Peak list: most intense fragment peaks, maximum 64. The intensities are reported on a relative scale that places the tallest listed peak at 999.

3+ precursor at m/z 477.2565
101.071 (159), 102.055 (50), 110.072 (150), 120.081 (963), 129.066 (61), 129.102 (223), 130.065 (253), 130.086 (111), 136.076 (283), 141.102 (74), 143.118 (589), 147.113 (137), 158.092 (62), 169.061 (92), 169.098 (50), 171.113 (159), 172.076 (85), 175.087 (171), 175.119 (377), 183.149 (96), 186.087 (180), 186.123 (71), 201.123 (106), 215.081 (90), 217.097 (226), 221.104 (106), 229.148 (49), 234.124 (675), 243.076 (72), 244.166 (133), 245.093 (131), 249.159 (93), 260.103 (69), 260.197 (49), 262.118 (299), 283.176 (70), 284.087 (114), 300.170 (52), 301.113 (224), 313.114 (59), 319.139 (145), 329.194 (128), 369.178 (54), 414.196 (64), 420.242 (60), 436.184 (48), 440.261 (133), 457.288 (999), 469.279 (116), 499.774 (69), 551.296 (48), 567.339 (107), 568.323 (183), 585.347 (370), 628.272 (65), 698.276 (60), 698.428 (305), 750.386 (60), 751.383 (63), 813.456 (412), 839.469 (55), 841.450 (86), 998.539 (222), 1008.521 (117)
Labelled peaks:
y1 175.119
y3 457.288
y3^2 229.148
y4 585.347
y5 698.428
y6 813.456
y8 998.539
y8^2 499.774
b2 262.118
b3 319.139
y1-17 158.092
y3-17 440.261
y4-18 567.339
y4-17 568.323
b2-17 245.093
a2 234.124
internal GI-28 143.118
internal GI 171.113
internal GQ 186.087
internal PK(+57.02) 283.176
internal GQD 301.113
internal IGQD 414.196
Imm-Q 101.071
Imm-F 120.081
Rank 1: NFGIGQDIQPK(+57.02)R
Match probability: 75%
Other possibilities: anything else (confidence 25%)
Measured neutral mass: 1428.748 Da

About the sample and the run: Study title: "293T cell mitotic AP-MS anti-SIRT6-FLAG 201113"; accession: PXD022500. Sample from Homo sapiens. The sample: strain: HEK293T; material: cells; treatment: paclitaxel (mitotic arrest); time: mitosis; medium: DMEM with 10% fetal bovine serum; extract: anti-FLAG immunoprecipitation, in-gel digest. Proteins were digested with trypsin. Run on Q Exactive HF, fragmented with HCD.